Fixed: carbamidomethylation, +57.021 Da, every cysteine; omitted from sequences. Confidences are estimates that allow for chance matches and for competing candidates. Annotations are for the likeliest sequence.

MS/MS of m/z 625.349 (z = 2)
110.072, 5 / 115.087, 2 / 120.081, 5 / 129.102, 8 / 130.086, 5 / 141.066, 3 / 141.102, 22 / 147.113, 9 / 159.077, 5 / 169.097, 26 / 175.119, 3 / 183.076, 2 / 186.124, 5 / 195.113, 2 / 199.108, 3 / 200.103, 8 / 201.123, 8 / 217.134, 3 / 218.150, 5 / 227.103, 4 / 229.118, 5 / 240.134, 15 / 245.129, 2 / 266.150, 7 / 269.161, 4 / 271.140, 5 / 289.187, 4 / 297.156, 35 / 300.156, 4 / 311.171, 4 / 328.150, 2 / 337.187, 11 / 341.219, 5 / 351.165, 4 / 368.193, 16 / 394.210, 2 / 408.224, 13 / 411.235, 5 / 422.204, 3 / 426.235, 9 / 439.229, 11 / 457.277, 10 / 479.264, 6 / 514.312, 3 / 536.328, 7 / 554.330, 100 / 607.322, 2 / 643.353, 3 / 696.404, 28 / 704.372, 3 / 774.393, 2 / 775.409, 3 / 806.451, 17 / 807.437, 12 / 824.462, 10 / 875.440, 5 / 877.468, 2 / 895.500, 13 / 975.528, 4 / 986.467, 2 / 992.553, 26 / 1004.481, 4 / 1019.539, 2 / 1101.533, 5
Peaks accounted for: 147.113 (y1 +K), 218.150 (y2 +A), 289.187 (y3 +A), 457.277 (y5 +PA), 554.330 (y6 +P), 696.404 (y8 +AA), 824.462 (y9 +Q), 895.500 (y10 +A), 992.553 (y11 +P), 159.077 (b2 +AS), 426.235 (b5 +VPA), 129.102 (y1-H2O), 130.086 (y1-NH3), 201.123 (y2-NH3), 807.437 (y9-NH3), 975.528 (y11-NH3), 141.066 (b2-H2O), 240.134 (b3-H2O), 337.187 (b4-H2O), 408.224 (b5-H2O), 607.322 (b7-H2O), 775.409 (b9-H2O), 141.102 (internal PA-CO), 169.097 (internal PA), 195.113 (internal PP), 200.103 (internal AQ), 266.150 (internal APP), 271.140 (internal AQA), 297.156 (internal PAQ), 311.171 (internal PAAA), 368.193 (internal PAQA), 439.229 (internal PAQAA)
Ranked matches:
1. ASVPAQAAPPAAAK - near certain
Explained intensity: 77%
Bond coverage: 10 of 13
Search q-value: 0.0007
Residues the ladder does not order: A1-S2, P10-A11

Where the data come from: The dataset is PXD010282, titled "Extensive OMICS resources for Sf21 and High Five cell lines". Species listed for the study: Spodoptera frugiperda and Trichoplusia ni. The sample: strain: Sf21; material: cells; extract: tryptic peptides, high pH reversed-phase prefractionated; method: MaxQuant Andromeda peak list, HCD FTMS. Protease for the digest: trypsin. Peaks come from MaxQuant's processed lists, in which most multiply charged fragments are given as 1+.